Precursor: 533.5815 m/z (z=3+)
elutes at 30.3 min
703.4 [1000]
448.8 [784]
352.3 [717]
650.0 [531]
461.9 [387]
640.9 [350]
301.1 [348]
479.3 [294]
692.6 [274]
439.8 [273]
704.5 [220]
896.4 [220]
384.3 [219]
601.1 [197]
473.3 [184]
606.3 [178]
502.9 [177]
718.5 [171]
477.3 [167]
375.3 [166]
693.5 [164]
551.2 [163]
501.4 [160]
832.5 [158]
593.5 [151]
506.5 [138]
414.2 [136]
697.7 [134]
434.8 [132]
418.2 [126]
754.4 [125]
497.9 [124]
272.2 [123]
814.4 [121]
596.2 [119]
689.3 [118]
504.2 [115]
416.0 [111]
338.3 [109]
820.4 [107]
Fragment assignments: y(4) 477.3 | y(5) 606.3 | y(6) 703.4 | y(6)²⁺ 352.3 | y(7) 832.5 | y(10)²⁺ 593.5 | y(11)²⁺ 650.0 | y(12)²⁺ 718.5 | b(2) 301.1 | b(3) 414.2 | b(4) 551.2 | b(6)²⁺ 384.3 | b(7) 896.4 | b(7)²⁺ 448.8 | y(11)-H2O²⁺ 640.9 | b(7)-H2O²⁺ 439.8 | b(11)-H2O²⁺ 689.3 | b(6)-H2O²⁺ or b(9)³⁺ 375.3 | y(6) iso1 704.5
Top hit: YHLHSEEPEC(cam)LGK
Posterior probability: 99%
Other contenders: none
Chemical formula: C69H103N19O23S
Calculated monoisotopic mass: 1597.7195 Da
Intensity explained: 64%
Backbone bonds with an ion: 8 of 12
Precursor neutral mass: 1597.723 Da

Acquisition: The study covers Mus musculus and Rattus norvegicus. Sample conditions: material: brain membrane fraction; treatment: affinity purification with anti-NRX1-3; method: Orbitrap Elite, CID top10. The proteins underwent trypsin digestion. Fragmentation was carried out by CID. Expect fragment mass errors of up to 0.5 m/z.